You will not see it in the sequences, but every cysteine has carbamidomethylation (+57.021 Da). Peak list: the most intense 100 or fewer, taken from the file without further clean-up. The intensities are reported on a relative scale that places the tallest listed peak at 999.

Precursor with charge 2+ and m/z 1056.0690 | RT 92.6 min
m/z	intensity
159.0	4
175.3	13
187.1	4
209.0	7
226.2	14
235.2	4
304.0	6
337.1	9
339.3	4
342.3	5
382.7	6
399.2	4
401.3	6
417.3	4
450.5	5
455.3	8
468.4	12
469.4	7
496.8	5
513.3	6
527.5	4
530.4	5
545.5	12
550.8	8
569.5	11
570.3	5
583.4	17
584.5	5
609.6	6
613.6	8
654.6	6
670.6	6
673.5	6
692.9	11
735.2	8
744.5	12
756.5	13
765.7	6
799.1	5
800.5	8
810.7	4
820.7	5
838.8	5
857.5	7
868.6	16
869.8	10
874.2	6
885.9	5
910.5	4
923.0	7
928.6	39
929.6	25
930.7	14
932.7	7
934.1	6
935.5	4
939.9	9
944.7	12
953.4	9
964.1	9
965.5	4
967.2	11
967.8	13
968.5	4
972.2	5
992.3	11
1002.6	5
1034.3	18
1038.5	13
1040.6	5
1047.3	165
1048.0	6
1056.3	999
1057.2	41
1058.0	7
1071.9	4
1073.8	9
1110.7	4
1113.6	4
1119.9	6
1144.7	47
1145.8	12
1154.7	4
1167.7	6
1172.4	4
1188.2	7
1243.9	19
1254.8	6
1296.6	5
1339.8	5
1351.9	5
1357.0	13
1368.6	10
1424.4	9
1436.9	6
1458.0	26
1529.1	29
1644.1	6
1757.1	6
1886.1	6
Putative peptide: KPEIDATLVAESIAQQLER
Match confidence: very strong
PTMs: none; From protein: Small ribosomal subunit protein uS3 (rpsC, A0A1S1P4Z3); Protein positions: 108-126; Protein's organism: Methylorubrum extorquens; Order taken from the database: K1-P2, L17-E18
Assignments:
- 175.3: y1
- 417.3: y3
- 545.5: y4
- 673.5: y5
- 744.5: y6
- 857.5: y7
- 944.7: y8
- 1073.8: y9
- 1144.7: y10
- 1243.9: y11
- 1357.0: y12
- 1458.0: y13
- 1529.1: y14
- 1644.1: y15
- 1757.1: y16
- 1886.1: y17
- 226.2: b2
- 468.4: b4
- 583.4: b5
- 654.6: b6
- 868.6: b8
- 967.8: b9
- 1167.7: b11
- 1254.8: b12
- 450.5: b4-H2O
- 1047.3: prec-H2O^2+
- 584.5: b5 13C
- 869.8: b8 13C
- 1145.8: y10 13C

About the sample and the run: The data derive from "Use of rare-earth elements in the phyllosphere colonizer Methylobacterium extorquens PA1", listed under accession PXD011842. Derived from Methylorubrum extorquens PA1. Sample details: strain: PA1; material: bacterial cells. Digestion was done with trypsin. MS2 spectra: HCD, acquired on Orbitrap Fusion. Fragments were measured at unit resolution, so match them within 0.5 m/z.